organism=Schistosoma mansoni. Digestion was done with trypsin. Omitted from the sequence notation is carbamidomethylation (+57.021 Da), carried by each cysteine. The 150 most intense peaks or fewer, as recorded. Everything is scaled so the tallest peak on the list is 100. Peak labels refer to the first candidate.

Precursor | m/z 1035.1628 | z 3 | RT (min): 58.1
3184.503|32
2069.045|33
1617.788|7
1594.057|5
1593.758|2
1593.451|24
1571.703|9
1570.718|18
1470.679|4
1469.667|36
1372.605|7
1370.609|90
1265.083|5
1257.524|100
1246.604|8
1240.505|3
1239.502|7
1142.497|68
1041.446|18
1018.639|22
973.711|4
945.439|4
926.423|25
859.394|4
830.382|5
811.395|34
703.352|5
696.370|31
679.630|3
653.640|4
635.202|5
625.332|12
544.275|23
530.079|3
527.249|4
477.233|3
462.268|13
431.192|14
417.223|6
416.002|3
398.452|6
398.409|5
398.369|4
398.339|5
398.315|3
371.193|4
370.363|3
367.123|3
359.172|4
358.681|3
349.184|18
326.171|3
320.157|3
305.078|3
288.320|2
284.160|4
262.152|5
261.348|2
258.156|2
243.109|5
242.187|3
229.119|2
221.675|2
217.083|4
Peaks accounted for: y2 +SR at 262.152, y3 +S at 349.184, y4 +L at 462.268, y5 +Y at 625.332, y6 +A at 696.370, y7 +D at 811.395, y8 +D at 926.423, y9 +D at 1041.446, y10 +T at 1142.497, y11 +D at 1257.524, y12 +L at 1370.609, y13 +V at 1469.667, y14 +T at 1570.718, b4 at 431.192, b5 +I at 544.275, b11 at 1246.604, b5-NH3 at 527.249, b15-NH3 at 1617.788, int(SE) at 217.083, int(LD) at 229.119, int(IK) at 242.187, int(NQ) at 243.109, int(PFN) at 359.172, y13 M+1 at 1470.679
Rank 1: TSNQIKPFNSESSLTVLDTDDDAYLSSR [99%]
PTMs: none | Chemical formula: C131H207N35O52 | Mass error: +1.2 ppm | Explained intensity: 68% | Cleavages seen: 16 of 27 | Protein: BRO1 domain-containing protein (A0A5K4F9T2) | Residues: 1140-1167 | Observed mass: 3102.467 Da | Order not shown by the fragments: T1-Q4, K6-E11, S12-L14, S27-R28